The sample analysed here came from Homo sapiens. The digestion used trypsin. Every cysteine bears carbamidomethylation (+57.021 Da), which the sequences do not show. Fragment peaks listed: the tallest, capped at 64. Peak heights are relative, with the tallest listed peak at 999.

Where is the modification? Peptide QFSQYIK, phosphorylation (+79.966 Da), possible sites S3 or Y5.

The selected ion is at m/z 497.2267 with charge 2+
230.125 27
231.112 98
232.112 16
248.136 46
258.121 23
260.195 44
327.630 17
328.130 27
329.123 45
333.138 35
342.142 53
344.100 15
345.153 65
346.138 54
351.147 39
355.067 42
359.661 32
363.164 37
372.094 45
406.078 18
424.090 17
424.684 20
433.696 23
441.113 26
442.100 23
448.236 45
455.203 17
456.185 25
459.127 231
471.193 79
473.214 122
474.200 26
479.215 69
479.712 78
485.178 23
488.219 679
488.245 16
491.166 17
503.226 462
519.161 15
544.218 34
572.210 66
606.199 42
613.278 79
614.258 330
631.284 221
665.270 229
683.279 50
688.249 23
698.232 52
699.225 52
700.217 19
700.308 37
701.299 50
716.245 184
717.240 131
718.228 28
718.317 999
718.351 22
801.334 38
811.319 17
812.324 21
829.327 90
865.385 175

site: Y5 | peptide: QFSQY[+79.9663]IK. Agreement with b3 at 363.164, y3 at 503.226 and y4 at 631.284 is found for Y5 but not for S3.

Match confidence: almost certain
Labelled peaks:
a2	248.136
b2-H2O	258.121
y2	260.195
int QY[+79.9663]-CO	344.100
b3-H2O	345.153
b3-NH3	346.138
y5-NH3^2	351.147
y5^2	359.661
b3	363.164
int QY[+79.9663]	372.094
y6-NH3^2	424.684
int SQY[+79.9663]-H2O	441.113
precursor-H3PO4^2	448.236
int SQY[+79.9663]	459.127
b4-H2O	473.214
b4-NH3	474.200
int QY[+79.9663]I	485.178
precursor-H2O^2	488.219
y3	503.226
int SQY[+79.9663]I	572.210
int FSQY[+79.9663]	606.199
y4-H2O	613.278
y4-NH3	614.258
y4	631.284
y5-H2O	700.308
b5-H2O	716.245
y5	718.317
b6-H2O	829.327
y6	865.385